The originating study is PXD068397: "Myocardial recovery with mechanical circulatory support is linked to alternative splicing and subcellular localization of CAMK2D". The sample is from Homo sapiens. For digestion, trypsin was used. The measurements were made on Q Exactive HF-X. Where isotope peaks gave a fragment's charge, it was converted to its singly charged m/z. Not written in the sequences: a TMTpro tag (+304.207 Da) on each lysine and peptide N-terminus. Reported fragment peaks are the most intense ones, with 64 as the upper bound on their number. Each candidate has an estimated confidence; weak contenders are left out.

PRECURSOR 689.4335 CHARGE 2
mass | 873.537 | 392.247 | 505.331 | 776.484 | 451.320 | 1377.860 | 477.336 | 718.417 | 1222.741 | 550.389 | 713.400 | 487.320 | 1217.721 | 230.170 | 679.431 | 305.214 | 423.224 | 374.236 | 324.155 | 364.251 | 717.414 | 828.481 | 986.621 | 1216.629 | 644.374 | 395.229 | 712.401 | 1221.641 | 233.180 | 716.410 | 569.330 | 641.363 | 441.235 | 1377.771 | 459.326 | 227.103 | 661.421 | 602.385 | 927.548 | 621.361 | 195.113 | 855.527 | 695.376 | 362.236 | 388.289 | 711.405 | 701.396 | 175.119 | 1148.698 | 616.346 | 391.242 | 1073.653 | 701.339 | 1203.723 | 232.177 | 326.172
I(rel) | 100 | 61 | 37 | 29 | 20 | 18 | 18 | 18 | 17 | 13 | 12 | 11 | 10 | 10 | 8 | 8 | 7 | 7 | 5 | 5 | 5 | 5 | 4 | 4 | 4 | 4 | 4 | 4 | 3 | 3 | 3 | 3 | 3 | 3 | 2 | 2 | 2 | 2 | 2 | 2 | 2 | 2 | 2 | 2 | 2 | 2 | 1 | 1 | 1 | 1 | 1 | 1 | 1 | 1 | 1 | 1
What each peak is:
mz,ion
451.320,y1 +K
550.389,y2 +V
679.431,y3 +E
776.484,y4 +P
873.537,y5 +P
986.621,y6 +I
392.247,b1 +S
505.331,b2 +I
602.385,b3 +P
828.481,b5 +PE
927.548,b6 +V
661.421,y3-H2O
855.527,y5-H2O
487.320,b2-H2O
364.251,a1
477.336,a2
1377.860,precursor
195.113,int(PP)
227.103,int(PE)
324.155,int(PPE)
326.172,int(PEV)
423.224,int(PPEV)
305.214,tag ion
Best hit: SIPPEVK (confident)
Modified residues: only the fixed ones | Chemical formula: C51[13C]14H110N10[15N]4O17 | Theoretical neutral mass: 1376.8524 Da | Mass error: +0.0 ppm | Explained intensity: 73% | Bond coverage: 6 of 6 | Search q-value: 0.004 | Cleavage: one end was not made by the enzyme | Stretches of unproven order: none